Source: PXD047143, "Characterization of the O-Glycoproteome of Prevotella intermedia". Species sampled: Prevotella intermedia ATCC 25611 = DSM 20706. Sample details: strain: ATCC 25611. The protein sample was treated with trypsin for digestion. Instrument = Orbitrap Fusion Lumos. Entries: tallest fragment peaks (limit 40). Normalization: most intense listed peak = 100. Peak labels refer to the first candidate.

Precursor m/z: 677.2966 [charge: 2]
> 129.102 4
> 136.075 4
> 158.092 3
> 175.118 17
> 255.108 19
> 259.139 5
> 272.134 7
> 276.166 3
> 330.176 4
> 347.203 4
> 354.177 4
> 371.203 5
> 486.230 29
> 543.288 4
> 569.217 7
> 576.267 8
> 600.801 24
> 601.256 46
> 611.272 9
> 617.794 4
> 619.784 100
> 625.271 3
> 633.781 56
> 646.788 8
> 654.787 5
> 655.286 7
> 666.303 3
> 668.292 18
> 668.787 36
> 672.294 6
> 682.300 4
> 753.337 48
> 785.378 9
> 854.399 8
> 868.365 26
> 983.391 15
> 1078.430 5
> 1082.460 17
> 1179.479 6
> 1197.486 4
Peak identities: 619.78 (y10 2+), 753.34 (y6), 601.26 (b5), 668.79 (precursor-NH3 2+), 486.23 (b4), 868.37 (y7), 255.11 (b2-NH3), 668.29 (precursor-H2O 2+), 1082.46 (y9), 175.12 (y1), 983.39 (y8), 611.27 (y10-NH3 2+), 785.38 (b7), 569.22 (y4), 272.13 (b2), 1179.48 (b10), 672.29 (b6), 259.14 (y2-NH3), 371.20 (b3), 1078.43 (b9), 682.30 (y5), 347.20 (y3), 354.18 (b3-NH3), 330.18 (y3-NH3), 276.17 (y2), 158.09 (y1-NH3)
ID: DRVDDALC(cys)ATR, 90%
Molecular formula: C51H88N18O21S2
Theoretical neutral mass: 1352.5813 Da
Matched intensity: 76%
Bond coverage: 10 of 10
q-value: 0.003
Neutral mass: 1352.579 Da
Residues whose order the peaks leave open: none